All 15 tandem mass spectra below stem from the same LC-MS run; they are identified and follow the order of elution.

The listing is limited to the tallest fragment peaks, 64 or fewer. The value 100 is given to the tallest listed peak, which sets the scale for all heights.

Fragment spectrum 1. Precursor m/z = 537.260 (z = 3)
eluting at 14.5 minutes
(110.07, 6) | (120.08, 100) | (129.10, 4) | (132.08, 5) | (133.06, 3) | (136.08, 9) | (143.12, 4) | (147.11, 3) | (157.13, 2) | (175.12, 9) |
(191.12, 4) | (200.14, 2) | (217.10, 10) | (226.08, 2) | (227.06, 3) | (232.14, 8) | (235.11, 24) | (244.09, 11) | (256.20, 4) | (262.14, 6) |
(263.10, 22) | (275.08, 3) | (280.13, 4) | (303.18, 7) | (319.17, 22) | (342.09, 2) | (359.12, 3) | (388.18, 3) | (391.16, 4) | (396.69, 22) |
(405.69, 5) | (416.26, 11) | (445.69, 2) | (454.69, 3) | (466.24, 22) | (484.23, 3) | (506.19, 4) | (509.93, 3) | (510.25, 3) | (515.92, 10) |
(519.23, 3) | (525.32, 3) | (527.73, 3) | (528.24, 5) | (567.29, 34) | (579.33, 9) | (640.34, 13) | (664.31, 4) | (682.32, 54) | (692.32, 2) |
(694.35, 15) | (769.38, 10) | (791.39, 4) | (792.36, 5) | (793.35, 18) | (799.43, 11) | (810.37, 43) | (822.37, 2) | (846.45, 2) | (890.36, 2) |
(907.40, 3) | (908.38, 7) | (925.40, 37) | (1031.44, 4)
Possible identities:
1) RPLSADEM(ox)DYIQR (probable)
Chemical formula: C67H108N20O24S | Matched intensity: 15% | Backbone bonds with an ion: 8 of 12
Annotated peaks:
y1	175.12
y2	303.18
y3	416.26
y4	579.33
y5	694.35
b5	525.32
b6	640.34
b7	769.38
b9	1031.44
prec-CH4SO+++	515.92
immonium Y	136.08
Apparently also in the isolation window: FDQDTFSGR [z=2] - y2 232.14, b2 263.10, y3 319.17, b3 391.16, y4 466.24, b4 506.19, y5 567.29, y6 682.32, y7 810.37, y8 925.40

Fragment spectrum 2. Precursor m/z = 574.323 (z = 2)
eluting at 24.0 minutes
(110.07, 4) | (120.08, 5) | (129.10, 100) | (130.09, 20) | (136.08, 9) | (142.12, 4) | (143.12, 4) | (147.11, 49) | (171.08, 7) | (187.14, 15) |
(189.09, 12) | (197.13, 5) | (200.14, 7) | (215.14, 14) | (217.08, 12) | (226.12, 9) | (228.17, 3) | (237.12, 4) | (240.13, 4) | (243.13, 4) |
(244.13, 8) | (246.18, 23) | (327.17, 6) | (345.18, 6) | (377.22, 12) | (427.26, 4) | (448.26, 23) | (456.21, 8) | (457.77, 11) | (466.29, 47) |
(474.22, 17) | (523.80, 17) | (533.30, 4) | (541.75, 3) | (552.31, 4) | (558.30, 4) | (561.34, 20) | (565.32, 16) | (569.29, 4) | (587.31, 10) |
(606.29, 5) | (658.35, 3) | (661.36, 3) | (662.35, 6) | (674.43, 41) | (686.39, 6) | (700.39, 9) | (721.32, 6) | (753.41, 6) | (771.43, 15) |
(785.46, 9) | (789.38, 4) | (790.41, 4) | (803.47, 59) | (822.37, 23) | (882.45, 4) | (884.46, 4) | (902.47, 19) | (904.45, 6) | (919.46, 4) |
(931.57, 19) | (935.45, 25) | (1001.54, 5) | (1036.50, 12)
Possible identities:
1) TDKELIAMVK (secure)
Chemical formula: C50H90N12O16S | Matched intensity: 74% | Backbone bonds with an ion: 9 of 9
Annotated peaks:
y1	147.11
y2	246.18
y3	377.22
y4	448.26
y5	561.34
y6	674.43
y7	803.47
y8	931.57
y8++	466.29
y9++	523.80
b2	217.08
b3	345.18
b4	474.22
b5	587.31
b6	700.39
b7	771.43
b8	902.47
b9	1001.54
y1-H2O	129.10
y1-NH3	130.09
y2-H2O	228.17
y7-H2O	785.46
y8-NH3++	457.77
b3-H2O	327.17
b4-H2O	456.21
b5-H2O	569.29
b7-H2O	753.41
b8-H2O	884.46
a2	189.09
prec-H2O++	565.32
int EL	243.13
int DK	244.13
int ELIA	427.26
Apparently also in the isolation window: ITITDC(cam)GELK [z=2] - b2 215.14, y5 606.29, y6 721.32, y7 822.37, y8 935.45, y9 1036.50

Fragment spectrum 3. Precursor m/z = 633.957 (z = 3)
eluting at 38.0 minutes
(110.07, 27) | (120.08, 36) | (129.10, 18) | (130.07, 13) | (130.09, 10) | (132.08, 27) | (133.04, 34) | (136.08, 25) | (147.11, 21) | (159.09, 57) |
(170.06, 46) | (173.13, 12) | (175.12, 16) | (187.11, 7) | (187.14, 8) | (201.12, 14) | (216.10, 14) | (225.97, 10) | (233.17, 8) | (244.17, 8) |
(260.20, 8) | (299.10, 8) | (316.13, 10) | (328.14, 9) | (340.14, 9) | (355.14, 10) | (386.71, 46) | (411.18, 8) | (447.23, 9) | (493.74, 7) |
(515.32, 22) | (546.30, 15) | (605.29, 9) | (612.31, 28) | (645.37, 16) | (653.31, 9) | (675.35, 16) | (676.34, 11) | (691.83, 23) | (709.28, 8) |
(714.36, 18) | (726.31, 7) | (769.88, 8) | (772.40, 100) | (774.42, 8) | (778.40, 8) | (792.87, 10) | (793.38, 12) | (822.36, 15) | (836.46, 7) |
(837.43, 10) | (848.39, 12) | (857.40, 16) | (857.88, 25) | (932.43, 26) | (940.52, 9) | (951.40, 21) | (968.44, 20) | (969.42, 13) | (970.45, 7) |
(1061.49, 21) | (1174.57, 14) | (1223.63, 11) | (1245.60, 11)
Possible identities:
1) WEAMHALEC(cam)PC(cam)GPTLK (secure)
Chemical formula: C82H126N22O24S3 | Matched intensity: 50% | Backbone bonds with an ion: 12 of 15
Annotated peaks:
y1	147.11
y2	260.20
y5	515.32
y6	675.35
y7	772.40
y7++	386.71
y8	932.43
y9	1061.49
y10	1174.57
y11	1245.60
y12++	691.83
y14++	792.87
y15++	857.40
b2	316.13
b5++	328.14
b6	726.31
b8	968.44
y1-H2O	129.10
y1-NH3	130.09
y15-H2O++	848.39
int AMH	340.14
int AMHA	411.18
immonium H	110.07
immonium C(cam)	133.04
immonium W	159.09

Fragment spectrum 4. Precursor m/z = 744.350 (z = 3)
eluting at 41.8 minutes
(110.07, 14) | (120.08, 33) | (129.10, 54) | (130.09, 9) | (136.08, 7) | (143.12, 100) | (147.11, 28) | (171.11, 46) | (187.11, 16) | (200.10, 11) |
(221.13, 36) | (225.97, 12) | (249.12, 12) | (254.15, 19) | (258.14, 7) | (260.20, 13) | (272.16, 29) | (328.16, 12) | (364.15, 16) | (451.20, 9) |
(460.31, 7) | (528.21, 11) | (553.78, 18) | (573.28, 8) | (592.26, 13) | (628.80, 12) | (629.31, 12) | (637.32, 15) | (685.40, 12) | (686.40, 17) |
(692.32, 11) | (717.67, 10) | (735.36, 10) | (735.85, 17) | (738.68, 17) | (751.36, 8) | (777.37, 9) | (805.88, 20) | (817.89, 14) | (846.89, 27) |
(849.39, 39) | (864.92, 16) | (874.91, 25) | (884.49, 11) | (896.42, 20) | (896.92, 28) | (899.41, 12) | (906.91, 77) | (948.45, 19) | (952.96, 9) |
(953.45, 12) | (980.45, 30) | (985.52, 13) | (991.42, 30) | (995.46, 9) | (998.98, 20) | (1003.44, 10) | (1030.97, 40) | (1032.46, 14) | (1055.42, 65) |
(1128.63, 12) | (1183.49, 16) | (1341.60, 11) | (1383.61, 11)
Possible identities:
1) GITFDSGGISLKPSSSMDEM(ox)R (probable)
2) GITFDSGGISLKPSSSM(ox)DEMR (outside chance)
Chemical formula: C92H151N25O35S2 | Matched intensity: 53% | Backbone bonds with an ion: 10 of 20
Annotated peaks (best match):
y3	451.20
y9	1055.42
y9++	528.21
y10++	592.26
y12++	692.32
y14++	777.37
y15++	805.88
y16++	849.39
y17++	906.91
y18++	980.45
y19++	1030.97
b2	171.11
b3	272.16
y9-CH4SO	991.42
y17-CH4SO++	874.91
b3-H2O	254.15
a2	143.12
prec-NH3+++	738.68
int TF-CO	221.13
int TF	249.12
int GIS	258.14
int TFD	364.15
immonium F	120.08

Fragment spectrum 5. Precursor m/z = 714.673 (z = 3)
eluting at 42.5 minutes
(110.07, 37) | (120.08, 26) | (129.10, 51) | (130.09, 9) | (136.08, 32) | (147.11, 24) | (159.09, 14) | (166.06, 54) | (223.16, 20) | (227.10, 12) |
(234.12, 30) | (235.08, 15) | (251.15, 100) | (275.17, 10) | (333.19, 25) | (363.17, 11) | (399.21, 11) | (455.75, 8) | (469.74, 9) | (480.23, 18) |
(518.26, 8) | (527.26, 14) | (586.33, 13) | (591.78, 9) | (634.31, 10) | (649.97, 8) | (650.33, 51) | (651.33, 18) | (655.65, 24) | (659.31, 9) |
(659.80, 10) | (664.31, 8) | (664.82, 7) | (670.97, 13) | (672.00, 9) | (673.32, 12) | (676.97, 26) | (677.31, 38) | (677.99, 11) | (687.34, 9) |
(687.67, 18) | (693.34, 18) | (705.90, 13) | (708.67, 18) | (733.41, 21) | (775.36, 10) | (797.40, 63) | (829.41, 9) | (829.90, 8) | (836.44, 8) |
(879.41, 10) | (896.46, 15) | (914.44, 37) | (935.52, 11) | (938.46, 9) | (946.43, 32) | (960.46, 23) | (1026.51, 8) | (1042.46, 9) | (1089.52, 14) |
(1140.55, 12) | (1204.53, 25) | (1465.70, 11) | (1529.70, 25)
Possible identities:
1) IHSM(ox)KPEVDEYFGLM(ox)WK (secure)
Chemical formula: C98H144N22O28S2 | Matched intensity: 70% | Backbone bonds with an ion: 13 of 16
Annotated peaks:
y1	147.11
y2	333.19
y3	480.23
y5	650.33
y6	797.40
y6++	399.21
y7	960.46
y8	1089.52
y9	1204.53
y12	1529.70
y13++	829.41
y15++	946.43
y16+++	676.97
b2	251.15
b8++	469.74
b9++	527.26
b10++	591.78
b11++	673.32
b13++	775.36
y1-H2O	129.10
y1-NH3	130.09
y5-CH4SO	586.33
y12-CH4SO	1465.70
y15-CH4SO++	914.44
b6-NH3	693.34
b9-H2O++	518.26
b11-H2O++	664.31
a2	223.16
prec-H2O+++	708.67
int PE	227.10
int SM(ox)	235.08
int SM(ox)K	363.17
immonium H	110.07
immonium F	120.08
immonium Y	136.08
immonium W	159.09
y16+++ isotope	677.31

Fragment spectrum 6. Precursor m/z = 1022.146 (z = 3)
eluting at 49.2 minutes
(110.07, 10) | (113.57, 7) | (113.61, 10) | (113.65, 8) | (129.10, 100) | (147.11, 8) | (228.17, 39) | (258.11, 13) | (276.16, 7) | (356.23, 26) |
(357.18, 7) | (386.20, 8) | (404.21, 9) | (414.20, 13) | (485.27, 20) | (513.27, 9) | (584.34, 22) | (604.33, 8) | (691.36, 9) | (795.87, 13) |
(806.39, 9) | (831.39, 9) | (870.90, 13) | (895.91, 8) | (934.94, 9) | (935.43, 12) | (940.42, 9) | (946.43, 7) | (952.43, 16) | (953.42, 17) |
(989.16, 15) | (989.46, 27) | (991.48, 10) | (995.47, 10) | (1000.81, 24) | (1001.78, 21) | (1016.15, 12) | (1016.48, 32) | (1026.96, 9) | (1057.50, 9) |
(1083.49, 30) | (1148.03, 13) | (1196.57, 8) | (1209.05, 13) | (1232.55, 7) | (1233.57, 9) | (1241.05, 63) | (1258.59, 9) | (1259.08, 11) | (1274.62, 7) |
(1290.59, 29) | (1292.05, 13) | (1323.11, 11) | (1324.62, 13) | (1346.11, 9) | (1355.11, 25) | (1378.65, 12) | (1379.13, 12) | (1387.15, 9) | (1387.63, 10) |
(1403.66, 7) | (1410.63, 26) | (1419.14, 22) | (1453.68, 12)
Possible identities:
1) VKQEVGEELFDEAHEQLMNM(ox)SSLQEK (probable)
Chemical formula: C129H206N34O48S2 | Matched intensity: 79% | Backbone bonds with an ion: 20 of 25
Annotated peaks:
y1	147.11
y2	276.16
y3	404.21
y5	604.33
y6	691.36
y8	952.43
y9	1083.49
y10	1196.57
y11	1324.62
y12	1453.68
y13++	795.87
y14++	831.39
y15++	895.91
y16++	953.42
y17++	1026.96
y19++	1148.03
y21++	1241.05
y22++	1290.59
y23++	1355.11
y24++	1419.14
y24+++	946.43
b2	228.17
b3	356.23
b4	485.27
b5	584.34
b11	1274.62
b12	1403.66
b14++	806.39
b15++	870.90
b16++	934.94
b17++	991.48
y1-H2O	129.10
y3-H2O	386.20
y21-CH4SO++	1209.05
y21-NH3++	1232.55
y22-CH4SO++	1258.59
y23-CH4SO++	1323.11
y23-H2O++	1346.11
y24-NH3++	1410.63
prec-CH4SO+++	1000.81
prec-H2O+++	1016.15
prec-NH3+++	1016.48
int QE	258.11
int QEV	357.18
int QEVG	414.20
immonium H	110.07

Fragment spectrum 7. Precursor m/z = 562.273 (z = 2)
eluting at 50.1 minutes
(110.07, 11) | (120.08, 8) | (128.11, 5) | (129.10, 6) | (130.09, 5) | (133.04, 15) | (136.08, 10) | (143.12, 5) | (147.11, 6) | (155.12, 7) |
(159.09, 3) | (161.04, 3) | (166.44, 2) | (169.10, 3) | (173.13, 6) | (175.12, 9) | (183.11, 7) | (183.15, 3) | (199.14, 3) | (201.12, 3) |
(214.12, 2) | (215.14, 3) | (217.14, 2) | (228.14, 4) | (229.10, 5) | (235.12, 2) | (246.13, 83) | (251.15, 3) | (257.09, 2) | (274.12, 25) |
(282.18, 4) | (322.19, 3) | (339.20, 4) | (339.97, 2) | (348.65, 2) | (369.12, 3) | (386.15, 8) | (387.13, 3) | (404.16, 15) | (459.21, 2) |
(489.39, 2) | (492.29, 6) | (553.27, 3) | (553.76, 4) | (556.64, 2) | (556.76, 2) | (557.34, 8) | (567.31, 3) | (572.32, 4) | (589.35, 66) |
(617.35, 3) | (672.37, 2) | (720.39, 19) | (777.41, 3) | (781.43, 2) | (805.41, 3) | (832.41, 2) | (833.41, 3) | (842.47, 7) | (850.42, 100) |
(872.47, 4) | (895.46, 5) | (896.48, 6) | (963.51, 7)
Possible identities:
1) C(cam)LNM(ox)PGLFR (secure)
Chemical formula: C48H78N14O13S2 | Matched intensity: 60% | Backbone bonds with an ion: 6 of 8
Annotated peaks:
y1	175.12
y2	322.19
y4	492.29
y5	589.35
y7	850.42
y8	963.51
b2	274.12
y5-NH3	572.32
y7-NH3	833.41
a1	133.04
a2	246.13
prec-H2O++	553.27
prec-NH3++	553.76
int LN	228.14
immonium F	120.08

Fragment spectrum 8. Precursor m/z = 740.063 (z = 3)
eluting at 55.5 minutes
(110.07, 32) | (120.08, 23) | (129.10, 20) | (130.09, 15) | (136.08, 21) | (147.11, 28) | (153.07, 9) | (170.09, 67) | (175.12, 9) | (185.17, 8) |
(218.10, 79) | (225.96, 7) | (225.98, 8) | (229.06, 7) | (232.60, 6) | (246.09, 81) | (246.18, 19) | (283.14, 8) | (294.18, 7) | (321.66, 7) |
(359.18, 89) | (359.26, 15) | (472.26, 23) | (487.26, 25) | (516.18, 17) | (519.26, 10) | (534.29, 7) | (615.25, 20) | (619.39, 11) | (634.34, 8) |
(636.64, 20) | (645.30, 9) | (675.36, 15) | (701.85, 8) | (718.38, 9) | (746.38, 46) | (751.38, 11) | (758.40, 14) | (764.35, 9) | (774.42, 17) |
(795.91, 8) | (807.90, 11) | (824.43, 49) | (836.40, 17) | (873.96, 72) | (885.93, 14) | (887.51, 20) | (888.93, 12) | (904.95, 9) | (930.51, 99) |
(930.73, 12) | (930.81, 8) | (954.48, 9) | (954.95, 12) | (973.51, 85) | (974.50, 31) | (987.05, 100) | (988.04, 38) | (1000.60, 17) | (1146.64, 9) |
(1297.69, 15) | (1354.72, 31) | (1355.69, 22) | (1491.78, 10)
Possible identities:
1) NMLLVGVHGPQVPC(cam)EEVLVK (secure)
Chemical formula: C98H164N26O28S2 | Matched intensity: 63% | Backbone bonds with an ion: 12 of 19
Annotated peaks:
y1	147.11
y2	246.18
y3	359.26
y8	973.51
y8++	487.26
y11	1297.69
y12	1354.72
y13	1491.78
y13++	746.38
y14++	795.91
y15++	824.43
y16++	873.96
y17++	930.51
y18++	987.05
b2	246.09
b3	359.18
b4	472.26
y1-H2O	129.10
y1-NH3	130.09
b2-NH3	229.06
b15-NH3++	807.90
a2	218.10
int PC(cam)EE	516.18
immonium H	110.07

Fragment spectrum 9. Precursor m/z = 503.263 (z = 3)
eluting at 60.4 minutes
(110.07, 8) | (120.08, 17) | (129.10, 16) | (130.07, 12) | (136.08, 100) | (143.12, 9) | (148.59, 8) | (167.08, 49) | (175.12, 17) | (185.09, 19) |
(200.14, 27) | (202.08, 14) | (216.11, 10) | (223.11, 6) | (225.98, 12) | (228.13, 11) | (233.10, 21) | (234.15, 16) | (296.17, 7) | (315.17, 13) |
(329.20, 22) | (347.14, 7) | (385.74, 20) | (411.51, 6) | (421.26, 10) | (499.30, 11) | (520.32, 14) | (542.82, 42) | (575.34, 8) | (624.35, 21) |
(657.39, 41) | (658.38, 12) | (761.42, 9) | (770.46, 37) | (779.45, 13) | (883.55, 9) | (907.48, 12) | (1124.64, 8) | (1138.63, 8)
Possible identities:
1) EMYSNILHVFVR (secure)
Chemical formula: C69H106N18O18S | Matched intensity: 65% | Backbone bonds with an ion: 9 of 11
Annotated peaks:
y1	175.12
y3	421.26
y4	520.32
y5	657.39
y5++	329.20
y6	770.46
y6++	385.74
y7	883.55
y8++	499.30
y9++	542.82
y10++	624.35
a2	233.10
int NI-CO	200.14
int SN	202.08
int NI	228.13
int SNI	315.17
immonium H	110.07
immonium F	120.08
immonium Y	136.08

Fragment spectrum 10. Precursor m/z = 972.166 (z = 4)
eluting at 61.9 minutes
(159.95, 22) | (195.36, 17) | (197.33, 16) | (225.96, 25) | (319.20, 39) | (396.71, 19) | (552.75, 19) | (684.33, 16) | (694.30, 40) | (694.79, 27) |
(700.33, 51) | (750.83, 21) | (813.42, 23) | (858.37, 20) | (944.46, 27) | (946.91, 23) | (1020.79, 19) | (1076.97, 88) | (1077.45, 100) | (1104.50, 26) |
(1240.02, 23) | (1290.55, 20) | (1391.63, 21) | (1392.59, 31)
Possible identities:
1) YEEHTIHNTFDITEC(cam)FDPSSATGEC(cam)MLSFM(ox)TAK (probable)
Chemical formula: C166H245N41O59S4 | Matched intensity: 39% | Backbone bonds with an ion: 8 of 32
Annotated peaks:
y3	319.20
y6	700.33
y7	813.42
y8	944.46
y9	1104.50
y9++	552.75
y11	1290.55
b11++	694.30
b12++	750.83
y16-H2O++	858.37

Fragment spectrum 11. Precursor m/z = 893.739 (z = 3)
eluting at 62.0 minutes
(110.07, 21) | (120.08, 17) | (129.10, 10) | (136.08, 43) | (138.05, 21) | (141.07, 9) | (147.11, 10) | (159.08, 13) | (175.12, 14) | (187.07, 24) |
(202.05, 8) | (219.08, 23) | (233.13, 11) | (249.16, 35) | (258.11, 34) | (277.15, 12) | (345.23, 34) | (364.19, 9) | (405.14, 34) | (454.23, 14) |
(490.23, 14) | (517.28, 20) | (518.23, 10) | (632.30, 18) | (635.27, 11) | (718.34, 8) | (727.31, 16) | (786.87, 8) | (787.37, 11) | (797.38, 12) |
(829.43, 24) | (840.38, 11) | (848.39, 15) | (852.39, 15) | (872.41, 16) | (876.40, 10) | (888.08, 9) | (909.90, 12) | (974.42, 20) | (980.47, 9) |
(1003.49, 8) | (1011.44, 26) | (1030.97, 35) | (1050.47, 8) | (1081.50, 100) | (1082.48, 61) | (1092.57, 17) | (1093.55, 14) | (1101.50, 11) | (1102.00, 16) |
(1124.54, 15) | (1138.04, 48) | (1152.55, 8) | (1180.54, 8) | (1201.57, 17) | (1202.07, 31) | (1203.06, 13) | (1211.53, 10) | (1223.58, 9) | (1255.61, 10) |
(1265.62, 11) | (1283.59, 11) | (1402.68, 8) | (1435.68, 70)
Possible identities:
1) GEAM(ox)ITLEDMHPDVIYNVC(cam)WNR (secure)
Chemical formula: C115H175N31O37S3 | Matched intensity: 60% | Backbone bonds with an ion: 16 of 21
Annotated peaks:
y1	175.12
y4	635.27
y6	848.39
y7	1011.44
y8	1124.54
y9	1223.58
y11	1435.68
y11++	718.34
y12++	786.87
y13++	852.39
y14++	909.90
y15++	974.42
y16++	1030.97
y17++	1081.50
y18++	1138.04
y19++	1211.53
b2	187.07
b3	258.11
b4	405.14
b5	518.23
y19-NH3++	1203.06
b5-CH4SO	454.23
a2	159.08
a5	490.23
prec-CH4SO+++	872.41
int AM(ox)	219.08
int IY-CO	249.16
int IY	277.15
immonium H	110.07
immonium Y	136.08
y12++ isotope	787.37

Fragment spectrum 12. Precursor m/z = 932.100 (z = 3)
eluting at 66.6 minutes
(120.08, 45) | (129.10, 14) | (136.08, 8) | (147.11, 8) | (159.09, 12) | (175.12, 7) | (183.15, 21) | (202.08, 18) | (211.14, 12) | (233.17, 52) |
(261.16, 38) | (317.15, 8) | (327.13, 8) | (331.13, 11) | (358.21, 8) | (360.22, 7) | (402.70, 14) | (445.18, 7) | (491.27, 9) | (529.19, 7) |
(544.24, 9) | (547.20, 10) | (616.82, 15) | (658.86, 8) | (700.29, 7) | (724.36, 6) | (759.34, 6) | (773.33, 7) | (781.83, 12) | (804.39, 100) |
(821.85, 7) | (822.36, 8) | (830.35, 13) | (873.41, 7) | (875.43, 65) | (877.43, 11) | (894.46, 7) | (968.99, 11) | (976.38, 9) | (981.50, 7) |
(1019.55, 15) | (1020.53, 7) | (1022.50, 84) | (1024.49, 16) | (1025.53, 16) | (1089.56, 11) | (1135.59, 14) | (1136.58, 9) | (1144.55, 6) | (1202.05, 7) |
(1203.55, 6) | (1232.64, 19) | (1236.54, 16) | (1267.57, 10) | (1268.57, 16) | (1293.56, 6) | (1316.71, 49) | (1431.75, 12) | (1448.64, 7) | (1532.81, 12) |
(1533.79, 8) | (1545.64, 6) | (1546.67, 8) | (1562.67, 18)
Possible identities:
1) FIMDGWNEKDPDNPLFAPSEMVNK (secure)
Chemical formula: C125H184N30O39S2 | Matched intensity: 66% | Backbone bonds with an ion: 14 of 23
Annotated peaks:
y1	147.11
y3	360.22
y4	491.27
y7	804.39
y7++	402.70
y8	875.43
y9	1022.50
y10	1135.59
y11	1232.64
y11++	616.82
y20++	1144.55
y21++	1202.05
b2	261.16
b10	1236.54
b12	1448.64
b13	1562.67
b13++	781.83
b22++	1267.57
y1-H2O	129.10
b8-NH3	976.38
b13-NH3	1545.64
b13-NH3++	773.33
b14-NH3++	821.85
a2	233.17
int PL-CO	183.15
int PL	211.14
int PDN	327.13
int PLF	358.21
int PSEM	445.18
int PSEMV	544.24
immonium F	120.08
immonium W	159.09
b14-NH3++ isotope	822.36
Apparently also in the isolation window: NSETDPSLTEMVEVAIK [z=2] - b2 202.08, b3 331.13, b5 547.20, y9 1019.55, y12 1316.71

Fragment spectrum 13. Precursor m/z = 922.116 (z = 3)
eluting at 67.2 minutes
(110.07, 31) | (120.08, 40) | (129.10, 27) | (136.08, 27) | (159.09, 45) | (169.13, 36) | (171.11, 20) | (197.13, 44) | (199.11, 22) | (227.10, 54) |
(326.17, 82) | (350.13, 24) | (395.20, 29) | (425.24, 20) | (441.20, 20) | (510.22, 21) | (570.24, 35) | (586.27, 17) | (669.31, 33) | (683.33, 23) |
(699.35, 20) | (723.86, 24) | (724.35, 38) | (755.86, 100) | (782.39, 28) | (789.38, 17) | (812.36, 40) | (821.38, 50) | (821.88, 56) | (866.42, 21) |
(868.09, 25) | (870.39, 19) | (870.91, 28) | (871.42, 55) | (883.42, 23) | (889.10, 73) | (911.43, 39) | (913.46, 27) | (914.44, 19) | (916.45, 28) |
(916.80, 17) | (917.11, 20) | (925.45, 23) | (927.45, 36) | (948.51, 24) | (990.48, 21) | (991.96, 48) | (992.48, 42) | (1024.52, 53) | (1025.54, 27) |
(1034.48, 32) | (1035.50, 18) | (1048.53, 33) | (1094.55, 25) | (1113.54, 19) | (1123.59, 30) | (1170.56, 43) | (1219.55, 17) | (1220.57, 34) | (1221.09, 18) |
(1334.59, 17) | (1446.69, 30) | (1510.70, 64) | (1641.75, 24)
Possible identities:
1) VPEVDEIEIVMPNQHYFTIDM(ox)TK (secure)
Chemical formula: C123H190N28O40S2 | Matched intensity: 68% | Backbone bonds with an ion: 15 of 22
Annotated peaks:
y3	395.20
y4	510.22
y6	724.35
y7	871.42
y8	1034.48
y9++	586.27
y12	1510.70
y12++	755.86
y13	1641.75
y13++	821.38
y14++	870.91
y15++	927.45
y16++	991.96
y17++	1048.53
y19++	1170.56
b2	197.13
b3	326.17
b4	425.24
b6	669.31
b7	782.39
b8	911.43
b9	1024.52
b10	1123.59
y1-H2O	129.10
y12-CH4SO++	723.86
y13-CH4SO++	789.38
y13-H2O++	812.36
a2	169.13
prec-NH3+++	916.45
int PE-CO	199.11
int PE	227.10
int PEVD	441.20
int PEVDE	570.24
int PEVDEI	683.33
immonium H	110.07
immonium F	120.08
immonium Y	136.08
y13++ isotope	821.88

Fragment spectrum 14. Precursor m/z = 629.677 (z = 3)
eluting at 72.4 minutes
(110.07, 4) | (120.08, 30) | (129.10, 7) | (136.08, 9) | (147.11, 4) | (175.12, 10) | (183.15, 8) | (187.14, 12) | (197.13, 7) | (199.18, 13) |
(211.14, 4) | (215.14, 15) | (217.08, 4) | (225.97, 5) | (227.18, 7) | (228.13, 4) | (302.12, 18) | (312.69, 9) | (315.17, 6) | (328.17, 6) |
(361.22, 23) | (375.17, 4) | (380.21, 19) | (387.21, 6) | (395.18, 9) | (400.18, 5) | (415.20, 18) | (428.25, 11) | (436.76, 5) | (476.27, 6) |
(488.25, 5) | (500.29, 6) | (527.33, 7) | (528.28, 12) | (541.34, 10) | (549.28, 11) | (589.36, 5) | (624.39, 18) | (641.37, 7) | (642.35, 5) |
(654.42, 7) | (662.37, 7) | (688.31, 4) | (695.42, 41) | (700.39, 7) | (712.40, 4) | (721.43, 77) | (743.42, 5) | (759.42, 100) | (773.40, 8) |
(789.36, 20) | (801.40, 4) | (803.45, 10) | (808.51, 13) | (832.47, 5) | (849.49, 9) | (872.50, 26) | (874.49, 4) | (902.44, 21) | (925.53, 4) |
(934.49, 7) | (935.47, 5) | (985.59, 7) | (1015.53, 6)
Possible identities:
1) ITMAAPGM(ox)IILPIVM(ox)QR (secure)
Chemical formula: C83H147N21O22S3 | Matched intensity: 48% | Backbone bonds with an ion: 9 of 16
Annotated peaks:
y1	175.12
y4	549.28
y5	662.37
y6	759.42
y6++	380.21
y7	872.50
y7++	436.76
y8	985.59
y12++	700.39
b2	215.14
b5	488.25
b8	789.36
b9	902.44
b10	1015.53
y6-CH4SO	695.42
b2-H2O	197.13
b3-H2O	328.17
a2	187.14
int PGM(ox)	302.12
int VM(ox)Q	375.17
int PGM(ox)I	415.20
int PGM(ox)IIL	641.37
Apparently also in the isolation window: TDVTYPAGFMDVISIEK [z=3] - y1 147.11, b2 217.08, y4 476.27, y5 589.36, y7 803.45, y8 934.49

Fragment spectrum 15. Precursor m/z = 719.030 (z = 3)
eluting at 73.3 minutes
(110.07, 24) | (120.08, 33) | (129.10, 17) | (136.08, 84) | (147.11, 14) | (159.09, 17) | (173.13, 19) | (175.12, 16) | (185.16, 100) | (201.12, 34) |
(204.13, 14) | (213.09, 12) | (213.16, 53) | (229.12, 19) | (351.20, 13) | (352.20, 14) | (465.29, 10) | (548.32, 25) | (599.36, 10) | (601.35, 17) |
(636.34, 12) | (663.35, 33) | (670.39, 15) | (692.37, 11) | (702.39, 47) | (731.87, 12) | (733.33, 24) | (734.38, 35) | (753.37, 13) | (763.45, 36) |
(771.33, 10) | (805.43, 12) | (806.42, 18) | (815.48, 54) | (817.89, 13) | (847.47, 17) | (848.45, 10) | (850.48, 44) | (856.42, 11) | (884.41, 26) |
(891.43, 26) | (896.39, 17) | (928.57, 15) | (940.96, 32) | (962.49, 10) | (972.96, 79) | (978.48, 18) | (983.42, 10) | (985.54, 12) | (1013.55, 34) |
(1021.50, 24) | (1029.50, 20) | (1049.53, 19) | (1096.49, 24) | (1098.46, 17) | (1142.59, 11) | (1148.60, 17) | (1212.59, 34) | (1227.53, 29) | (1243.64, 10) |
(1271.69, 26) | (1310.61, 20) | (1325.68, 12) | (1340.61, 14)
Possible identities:
1) ISGWTHAMPDMIITHLFGK (secure)
Chemical formula: C99H151N25O25S2 | Matched intensity: 36% | Backbone bonds with an ion: 12 of 18
Annotated peaks:
y1	147.11
y2	204.13
y3	351.20
y5	601.35
y6	702.39
y7	815.48
y8	928.57
y11	1271.69
y11++	636.34
y18++	1021.50
b2	201.12
b7	753.37
b8	884.41
b10	1096.49
b11	1227.53
b12	1340.61
y1-H2O	129.10
y16-NH3++	940.96
a2	173.13
a8	856.42
int ITH	352.20
int IITH	465.29
immonium H	110.07
immonium F	120.08
immonium W	159.09
Apparently also in the isolation window: VLYFGDHLYSDLADLM(ox)LR [z=3] - y1 175.12, b2 213.16, y4 548.32, y5 663.35, y6 734.38, y7 847.47, y8 962.49, y9 1049.53, y10 1212.59, b11 1310.61, y11 1325.68

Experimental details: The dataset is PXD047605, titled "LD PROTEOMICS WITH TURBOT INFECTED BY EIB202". This sample is of Scophthalmus maximus origin. Recorded for this sample: material: liver lipid droplets; time: 48 hours post-injection; treatment: PBS injection (control). Cleavage enzyme: trypsin. Recorded with HCD fragmentation (instrument: Q Exactive HF).